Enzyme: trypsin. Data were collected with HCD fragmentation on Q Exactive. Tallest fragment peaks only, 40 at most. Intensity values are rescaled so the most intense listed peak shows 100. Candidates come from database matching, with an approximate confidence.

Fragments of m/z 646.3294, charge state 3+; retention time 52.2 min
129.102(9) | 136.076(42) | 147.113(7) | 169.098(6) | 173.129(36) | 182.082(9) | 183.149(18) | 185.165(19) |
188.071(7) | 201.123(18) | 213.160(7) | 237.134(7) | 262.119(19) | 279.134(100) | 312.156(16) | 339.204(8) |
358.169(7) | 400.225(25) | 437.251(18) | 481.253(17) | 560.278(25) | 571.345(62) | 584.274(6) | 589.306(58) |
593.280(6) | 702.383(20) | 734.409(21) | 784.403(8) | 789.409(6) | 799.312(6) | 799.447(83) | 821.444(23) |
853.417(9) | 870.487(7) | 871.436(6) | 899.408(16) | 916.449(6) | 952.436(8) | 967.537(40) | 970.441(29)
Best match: SGGGVDPLTDAPAPISAQQR [0.90]
Modifications: none
Cleavages seen: 7 of 19
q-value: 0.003
Precursor neutral mass: 1935.966 Da
Order taken from the database: S1-V5, D6-D10, S16-R20
Fragment matches: 312.16 -> int VDP, 358.17 -> b5, 400.23 -> y7²⁺, 589.31 -> y5, 702.38 -> y6, 799.45 -> y7, 870.49 -> y8, 899.41 -> b10, 952.44 -> b11-H2O, 967.54 -> y9, 970.44 -> b11